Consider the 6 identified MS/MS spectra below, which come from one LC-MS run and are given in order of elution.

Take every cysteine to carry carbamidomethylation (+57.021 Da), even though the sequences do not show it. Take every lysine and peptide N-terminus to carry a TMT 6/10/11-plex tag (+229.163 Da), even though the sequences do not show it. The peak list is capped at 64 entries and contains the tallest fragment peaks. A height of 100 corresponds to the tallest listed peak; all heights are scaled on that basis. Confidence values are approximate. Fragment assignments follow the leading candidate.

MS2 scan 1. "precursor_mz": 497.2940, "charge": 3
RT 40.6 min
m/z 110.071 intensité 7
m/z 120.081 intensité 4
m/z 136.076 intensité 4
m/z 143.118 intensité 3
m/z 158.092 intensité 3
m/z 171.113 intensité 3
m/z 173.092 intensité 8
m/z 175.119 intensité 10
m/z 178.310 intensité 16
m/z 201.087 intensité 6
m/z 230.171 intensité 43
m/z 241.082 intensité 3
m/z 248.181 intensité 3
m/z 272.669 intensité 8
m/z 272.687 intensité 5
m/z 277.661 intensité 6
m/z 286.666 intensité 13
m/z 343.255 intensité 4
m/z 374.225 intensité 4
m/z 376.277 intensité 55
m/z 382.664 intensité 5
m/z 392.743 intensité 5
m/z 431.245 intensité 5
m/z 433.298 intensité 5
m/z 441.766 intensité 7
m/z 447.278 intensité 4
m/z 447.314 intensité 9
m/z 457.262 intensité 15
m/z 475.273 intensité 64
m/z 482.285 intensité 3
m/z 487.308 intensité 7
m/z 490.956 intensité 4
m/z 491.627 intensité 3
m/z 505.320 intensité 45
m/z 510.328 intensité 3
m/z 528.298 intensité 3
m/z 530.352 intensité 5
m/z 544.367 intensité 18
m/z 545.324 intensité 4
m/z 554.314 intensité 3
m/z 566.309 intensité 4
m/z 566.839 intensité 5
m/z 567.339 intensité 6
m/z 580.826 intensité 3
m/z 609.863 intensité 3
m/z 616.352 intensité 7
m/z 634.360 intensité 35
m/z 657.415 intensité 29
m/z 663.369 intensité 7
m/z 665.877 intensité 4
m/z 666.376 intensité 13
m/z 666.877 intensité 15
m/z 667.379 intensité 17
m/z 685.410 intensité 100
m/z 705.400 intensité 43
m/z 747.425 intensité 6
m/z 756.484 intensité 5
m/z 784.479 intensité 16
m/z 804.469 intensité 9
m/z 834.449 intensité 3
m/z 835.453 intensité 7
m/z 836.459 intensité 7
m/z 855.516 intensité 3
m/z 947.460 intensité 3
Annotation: y1 at 376.277 | y2 at 505.320 | y3 at 634.360 | y4 at 705.400 | y5 at 804.469 | b2 at 374.225 | b3 at 475.273 | b5 at 685.410 | b6 at 784.479 | b7 at 855.516 | y2-H2O at 487.308 | y3-H2O at 616.352 | b3-H2O at 457.262 | b4-H2O at 554.314 | a3 at 447.278 | a5 at 657.415 | a6 at 756.484 | precursor-H2O^3+ at 490.956 | internal VA-CO at 143.118 | internal VA at 171.113 | internal AE-CO at 173.092 | internal AE at 201.087 | cleaved tag at 230.171
Best match: SGTPLVAEEK as its M+1 isotope [confident]
PTMs: only the fixed ones
Precursor neutral mass: 1488.860 Da (M+1 peak)
Residues whose order the peaks leave open: S1-G2, P4-L5

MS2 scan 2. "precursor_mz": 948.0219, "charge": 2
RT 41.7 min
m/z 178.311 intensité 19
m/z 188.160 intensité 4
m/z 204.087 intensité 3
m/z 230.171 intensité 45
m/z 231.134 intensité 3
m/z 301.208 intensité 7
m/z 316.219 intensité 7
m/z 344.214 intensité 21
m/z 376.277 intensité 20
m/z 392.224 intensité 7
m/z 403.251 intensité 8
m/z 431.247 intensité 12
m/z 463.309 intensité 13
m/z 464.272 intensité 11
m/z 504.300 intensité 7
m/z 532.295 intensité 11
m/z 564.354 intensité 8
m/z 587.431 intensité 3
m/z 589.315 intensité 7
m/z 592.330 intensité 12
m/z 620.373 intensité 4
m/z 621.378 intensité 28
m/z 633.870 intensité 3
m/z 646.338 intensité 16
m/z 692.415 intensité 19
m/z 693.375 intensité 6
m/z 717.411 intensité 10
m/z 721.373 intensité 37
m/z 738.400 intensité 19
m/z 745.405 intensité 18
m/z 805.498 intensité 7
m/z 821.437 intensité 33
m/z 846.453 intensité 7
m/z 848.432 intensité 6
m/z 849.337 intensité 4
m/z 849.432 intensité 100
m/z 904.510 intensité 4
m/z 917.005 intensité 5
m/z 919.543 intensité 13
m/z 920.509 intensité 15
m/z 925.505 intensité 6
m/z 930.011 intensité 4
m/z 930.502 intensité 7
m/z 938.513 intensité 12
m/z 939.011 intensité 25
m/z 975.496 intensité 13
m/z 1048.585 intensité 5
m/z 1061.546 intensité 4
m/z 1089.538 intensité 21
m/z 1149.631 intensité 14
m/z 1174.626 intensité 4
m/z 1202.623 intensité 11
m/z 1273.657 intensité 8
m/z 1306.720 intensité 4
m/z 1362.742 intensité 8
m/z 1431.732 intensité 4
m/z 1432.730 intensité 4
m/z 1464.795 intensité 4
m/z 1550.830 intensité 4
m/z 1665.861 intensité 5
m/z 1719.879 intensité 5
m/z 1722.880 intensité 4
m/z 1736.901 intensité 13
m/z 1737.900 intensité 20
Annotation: y1 at 376.277 | y2 at 463.309 | y3 at 564.354 | y4 at 621.378 | y5 at 692.415 | y6 at 805.498 | y7 at 919.543 | y8 at 1048.585 | y9 at 1149.631 | y12 at 1362.742 | y14 at 1550.830 | b1 at 344.214 | b2 at 431.247 | b3 at 532.295 | b4 at 589.315 | b5 at 646.338 | b6 at 745.405 | b7 at 846.453 | b8 at 975.496 | b9 at 1089.538 | b10 at 1202.623 | b11 at 1273.657 | b13 at 1431.732 | a1 at 316.219 | a2 at 403.251 | a3 at 504.300 | a6 at 717.411 | a9 at 1061.546 | a10 at 1174.626 | precursor-H2O^2+ at 938.513 | precursor-NH3^2+ at 939.011 | cleaved tag at 230.171 | b13 13C at 1432.730
Best match: NSTGGVTENLAGTSK as its M+1 isotope [confident]
PTMs: only the fixed ones
From protein: 187-kDa microtubule-associated protein AIR9 (AIR9, F4IIU4)
Protein's organism: Arabidopsis thaliana
Precursor neutral mass: 1894.029 Da (M+1 peak)
Residues whose order the peaks leave open: none

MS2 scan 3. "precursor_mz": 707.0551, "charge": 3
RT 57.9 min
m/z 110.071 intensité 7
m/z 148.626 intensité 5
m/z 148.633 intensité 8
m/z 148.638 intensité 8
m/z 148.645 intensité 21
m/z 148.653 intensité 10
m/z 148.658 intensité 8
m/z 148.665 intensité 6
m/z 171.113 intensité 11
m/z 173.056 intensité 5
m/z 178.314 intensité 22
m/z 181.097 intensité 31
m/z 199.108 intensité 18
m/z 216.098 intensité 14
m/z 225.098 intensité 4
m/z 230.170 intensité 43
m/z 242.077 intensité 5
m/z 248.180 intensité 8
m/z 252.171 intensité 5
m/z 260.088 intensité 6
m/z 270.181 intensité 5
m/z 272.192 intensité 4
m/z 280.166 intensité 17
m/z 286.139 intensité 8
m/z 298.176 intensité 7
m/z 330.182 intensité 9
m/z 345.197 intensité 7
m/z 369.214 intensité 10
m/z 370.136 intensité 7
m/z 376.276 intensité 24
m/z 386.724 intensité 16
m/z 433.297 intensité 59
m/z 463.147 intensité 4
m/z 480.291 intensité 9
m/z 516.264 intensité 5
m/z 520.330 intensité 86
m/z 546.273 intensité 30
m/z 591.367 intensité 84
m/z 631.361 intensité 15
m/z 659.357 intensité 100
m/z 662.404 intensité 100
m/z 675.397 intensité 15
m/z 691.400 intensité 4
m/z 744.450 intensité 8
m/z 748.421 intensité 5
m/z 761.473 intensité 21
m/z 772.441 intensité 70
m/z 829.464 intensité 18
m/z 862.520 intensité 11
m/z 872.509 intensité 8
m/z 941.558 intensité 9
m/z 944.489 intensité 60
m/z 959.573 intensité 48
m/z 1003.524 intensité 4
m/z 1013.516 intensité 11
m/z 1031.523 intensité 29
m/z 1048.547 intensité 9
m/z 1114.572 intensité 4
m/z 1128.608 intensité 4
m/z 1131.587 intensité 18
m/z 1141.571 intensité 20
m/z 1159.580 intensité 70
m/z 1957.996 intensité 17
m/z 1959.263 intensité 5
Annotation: y1 at 376.276 | y2 at 433.297 | y3 at 520.330 | y4 at 591.367 | y5 at 662.404 | y6 at 761.473 | y7 at 862.520 | y8 at 959.573 | y8^2+ at 480.291 | b1 at 345.197 | b3 at 546.273 | b4 at 659.357 | b5 at 772.441 | b6 at 829.464 | b7 at 944.489 | b8 at 1031.523 | b9 at 1159.580 | y6-NH3 at 744.450 | y8-H2O at 941.558 | b8-H2O at 1013.516 | b9-H2O at 1141.571 | a4 at 631.361 | a8 at 1003.524 | a9 at 1131.587 | internal LG at 171.113 | internal GD at 173.056 | internal PT-H2O at 181.097 | internal PT at 199.108 | internal SQ at 216.098 | internal GDS-H2O at 242.077 | internal GDS at 260.088 | internal PTV-H2O at 280.166 | internal LGD at 286.139 | internal PTV at 298.176 | internal PTVA at 369.214 | cleaved tag at 230.170
Best match: DSNLLGDSQPTVAASGK as its M+1 isotope [confident]
PTMs: only the fixed ones
Precursor neutral mass: 2118.143 Da (M+1 peak)
Residues whose order the peaks leave open: S2-N3

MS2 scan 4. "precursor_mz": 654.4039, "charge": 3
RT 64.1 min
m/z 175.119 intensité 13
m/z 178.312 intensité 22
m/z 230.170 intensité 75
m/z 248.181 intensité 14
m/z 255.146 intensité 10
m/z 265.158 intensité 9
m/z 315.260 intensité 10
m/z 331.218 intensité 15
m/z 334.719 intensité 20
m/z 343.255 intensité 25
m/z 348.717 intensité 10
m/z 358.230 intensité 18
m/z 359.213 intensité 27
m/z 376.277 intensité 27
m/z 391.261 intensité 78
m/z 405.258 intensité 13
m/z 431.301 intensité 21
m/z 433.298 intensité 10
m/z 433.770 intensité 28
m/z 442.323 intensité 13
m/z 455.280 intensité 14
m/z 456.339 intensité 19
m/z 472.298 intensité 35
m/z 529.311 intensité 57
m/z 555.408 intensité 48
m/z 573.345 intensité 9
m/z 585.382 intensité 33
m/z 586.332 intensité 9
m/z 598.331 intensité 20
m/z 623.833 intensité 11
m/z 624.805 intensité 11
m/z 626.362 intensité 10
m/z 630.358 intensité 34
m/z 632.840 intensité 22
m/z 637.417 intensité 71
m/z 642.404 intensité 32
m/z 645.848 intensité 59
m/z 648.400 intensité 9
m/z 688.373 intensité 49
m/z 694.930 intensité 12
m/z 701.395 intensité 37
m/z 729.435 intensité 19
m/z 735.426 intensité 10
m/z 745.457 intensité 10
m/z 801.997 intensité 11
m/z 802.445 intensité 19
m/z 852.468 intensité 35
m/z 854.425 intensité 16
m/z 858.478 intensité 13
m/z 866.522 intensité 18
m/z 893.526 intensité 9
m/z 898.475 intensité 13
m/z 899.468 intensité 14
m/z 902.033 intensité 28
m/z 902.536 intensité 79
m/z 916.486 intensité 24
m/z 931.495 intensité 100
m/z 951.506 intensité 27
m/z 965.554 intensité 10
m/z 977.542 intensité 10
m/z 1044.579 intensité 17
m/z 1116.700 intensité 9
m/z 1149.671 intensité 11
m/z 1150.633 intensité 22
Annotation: y1 at 376.277 | y4^2+ at 431.301 | y8^2+ at 637.417 | y9^2+ at 694.930 | y10^2+ at 745.457 | y11^2+ at 801.997 | b1 at 359.213 | b2 at 472.298 | b3 at 573.345 | b4 at 688.373 | b6 at 858.478 | a1 at 331.218 | precursor-H2O^3+ at 648.400 | cleaved tag at 230.170
Best match: ELTN(deam)GILEAGKK [confident]
PTMs: deamidation on N4
Precursor neutral mass: 1960.190 Da
Residues whose order the peaks leave open: G5-I6, L7-E8, A9-K11

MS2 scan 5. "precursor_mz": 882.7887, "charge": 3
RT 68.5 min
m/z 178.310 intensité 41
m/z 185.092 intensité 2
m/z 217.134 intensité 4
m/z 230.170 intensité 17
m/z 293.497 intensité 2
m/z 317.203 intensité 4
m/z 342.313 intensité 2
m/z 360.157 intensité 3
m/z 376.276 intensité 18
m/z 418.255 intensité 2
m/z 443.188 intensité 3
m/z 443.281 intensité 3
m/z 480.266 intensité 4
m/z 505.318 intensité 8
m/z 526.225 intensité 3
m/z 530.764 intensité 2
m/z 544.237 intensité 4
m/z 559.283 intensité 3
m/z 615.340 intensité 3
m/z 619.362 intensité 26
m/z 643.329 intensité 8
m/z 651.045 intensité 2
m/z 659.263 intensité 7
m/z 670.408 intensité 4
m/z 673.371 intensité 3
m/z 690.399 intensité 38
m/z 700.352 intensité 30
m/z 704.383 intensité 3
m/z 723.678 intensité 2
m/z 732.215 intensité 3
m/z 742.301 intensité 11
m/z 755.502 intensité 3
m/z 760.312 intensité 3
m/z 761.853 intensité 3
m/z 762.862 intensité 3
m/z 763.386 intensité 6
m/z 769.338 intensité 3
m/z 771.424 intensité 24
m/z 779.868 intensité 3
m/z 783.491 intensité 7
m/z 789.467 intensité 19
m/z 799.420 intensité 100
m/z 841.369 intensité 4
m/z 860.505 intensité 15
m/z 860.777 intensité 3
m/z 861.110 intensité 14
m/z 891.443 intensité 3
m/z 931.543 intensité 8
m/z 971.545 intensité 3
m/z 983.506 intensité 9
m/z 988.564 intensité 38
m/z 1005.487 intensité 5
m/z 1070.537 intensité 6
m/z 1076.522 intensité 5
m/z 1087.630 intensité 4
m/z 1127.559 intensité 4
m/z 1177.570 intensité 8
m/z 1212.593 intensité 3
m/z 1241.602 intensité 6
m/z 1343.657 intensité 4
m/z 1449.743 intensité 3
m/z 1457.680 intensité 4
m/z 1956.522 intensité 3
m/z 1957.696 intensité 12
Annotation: y1 at 376.276 | y2 at 505.318 | y3 at 619.362 | y4 at 690.399 | y5 at 789.467 | y6 at 860.505 | y7 at 931.543 | y8 at 988.564 | y9 at 1087.630 | b1 at 317.203 | b2 at 480.266 | b3 at 643.329 | b4 at 700.352 | b5 at 799.420 | b7 at 983.506 | b8 at 1070.537 | b9 at 1127.559 | b10 at 1241.602 | b12 at 1457.680 | y4-NH3 at 673.371 | y8-NH3 at 971.545 | a3 at 615.340 | a5 at 771.424 | internal PS at 185.092 | internal PSSGN at 443.188 | internal PSSGNT at 544.237 | cleaved tag at 230.170
Best match: SYYGVPSSGNTDTVGAAVANEK as its M+1 isotope [confident]
PTMs: only the fixed ones
Precursor neutral mass: 2645.344 Da (M+1 peak)
Residues whose order the peaks leave open: P6-S7, T11-D12

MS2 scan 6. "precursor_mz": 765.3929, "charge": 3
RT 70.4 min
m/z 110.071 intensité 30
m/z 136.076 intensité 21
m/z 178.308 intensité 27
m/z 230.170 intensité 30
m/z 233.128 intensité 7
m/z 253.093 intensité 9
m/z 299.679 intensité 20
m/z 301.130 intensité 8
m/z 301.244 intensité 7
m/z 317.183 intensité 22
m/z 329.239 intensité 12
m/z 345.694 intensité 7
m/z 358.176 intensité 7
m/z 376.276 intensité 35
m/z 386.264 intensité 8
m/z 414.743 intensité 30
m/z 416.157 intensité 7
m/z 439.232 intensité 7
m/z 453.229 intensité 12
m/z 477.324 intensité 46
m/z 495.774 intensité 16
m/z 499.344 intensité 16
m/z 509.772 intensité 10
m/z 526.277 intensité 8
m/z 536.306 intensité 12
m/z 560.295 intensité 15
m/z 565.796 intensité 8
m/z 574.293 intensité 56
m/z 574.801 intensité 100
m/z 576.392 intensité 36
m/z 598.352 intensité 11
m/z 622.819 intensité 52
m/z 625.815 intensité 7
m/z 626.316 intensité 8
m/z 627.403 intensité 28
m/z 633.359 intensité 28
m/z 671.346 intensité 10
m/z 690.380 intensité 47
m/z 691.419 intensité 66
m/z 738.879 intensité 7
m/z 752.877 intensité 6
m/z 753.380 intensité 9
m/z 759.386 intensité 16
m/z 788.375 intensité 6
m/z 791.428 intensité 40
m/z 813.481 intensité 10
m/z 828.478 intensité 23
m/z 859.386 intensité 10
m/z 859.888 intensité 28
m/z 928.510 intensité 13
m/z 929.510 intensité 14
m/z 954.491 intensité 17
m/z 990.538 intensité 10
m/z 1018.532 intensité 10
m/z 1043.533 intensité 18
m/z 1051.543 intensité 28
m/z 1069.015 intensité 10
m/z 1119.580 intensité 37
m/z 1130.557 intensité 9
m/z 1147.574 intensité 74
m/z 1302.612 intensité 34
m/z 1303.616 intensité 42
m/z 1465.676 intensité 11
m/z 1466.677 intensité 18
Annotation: y1 at 376.276 | y2 at 477.324 | y3 at 576.392 | y4 at 691.419 | y5 at 828.478 | y5^2+ at 414.743 | y9^2+ at 625.815 | b1 at 329.239 | b2 at 386.264 | b3 at 499.344 | b4 at 627.403 | b5 at 813.481 | b6 at 928.510 | b7 at 1043.533 | b10 at 1302.612 | b11 at 1465.676 | b13^2+ at 859.386 | a1 at 301.244 | precursor-NH3^3+ at 759.386 | internal DYH at 416.157 | immonium H at 110.071 | immonium Y at 136.076 | cleaved tag at 230.170 | y9^2+ 13C at 626.316 | b13^2+ 13C at 859.888 | b6 13C at 929.510 | b10 13C at 1303.616 | b11 13C at 1466.677
Best match: VGIQWDDGSDYHDVTK as its M+1 isotope [confident]
PTMs: only the fixed ones
Precursor neutral mass: 2293.157 Da (M+1 peak)
Residues whose order the peaks leave open: G8-D10

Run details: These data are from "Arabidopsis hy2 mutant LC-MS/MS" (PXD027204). Sample species: Arabidopsis thaliana. Sample conditions: strain: Col-4; material: seedlings; genotype: wild type; medium: half-strength Murashige and Skoog, 1% sucrose, agar; fraction: 5. The enzyme used for digestion was trypsin. The measurements used Orbitrap Fusion Lumos as the mass spectrometer and HCD for fragmentation.